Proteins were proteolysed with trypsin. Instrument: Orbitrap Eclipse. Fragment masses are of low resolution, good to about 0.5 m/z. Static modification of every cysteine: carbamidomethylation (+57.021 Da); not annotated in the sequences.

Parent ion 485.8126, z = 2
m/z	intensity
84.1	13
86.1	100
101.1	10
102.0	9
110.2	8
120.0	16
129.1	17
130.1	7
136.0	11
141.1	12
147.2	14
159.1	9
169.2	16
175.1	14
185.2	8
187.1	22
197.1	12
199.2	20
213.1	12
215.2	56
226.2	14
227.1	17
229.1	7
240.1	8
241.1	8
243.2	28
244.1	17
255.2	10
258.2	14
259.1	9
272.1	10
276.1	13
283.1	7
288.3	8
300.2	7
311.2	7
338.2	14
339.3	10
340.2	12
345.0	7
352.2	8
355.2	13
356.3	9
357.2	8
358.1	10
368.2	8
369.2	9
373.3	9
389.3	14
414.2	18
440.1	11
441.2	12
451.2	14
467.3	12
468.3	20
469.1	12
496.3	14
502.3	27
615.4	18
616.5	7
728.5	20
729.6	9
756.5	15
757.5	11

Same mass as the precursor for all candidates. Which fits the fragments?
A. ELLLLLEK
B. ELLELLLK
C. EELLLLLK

Pick A, ELLLLLEK.

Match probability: 95%
Fragment matches: 86.1: imm(L/I), 129.1: y1-H2O, 147.2: y1, 215.2: a2, 243.2: b2, 258.2: y2-H2O, 276.1: y2, 338.2: b3-H2O, 389.3: y3, 502.3: y4, 615.4: y5, 616.5: y5 M+1, 728.5: y6, 729.6: y6 M+1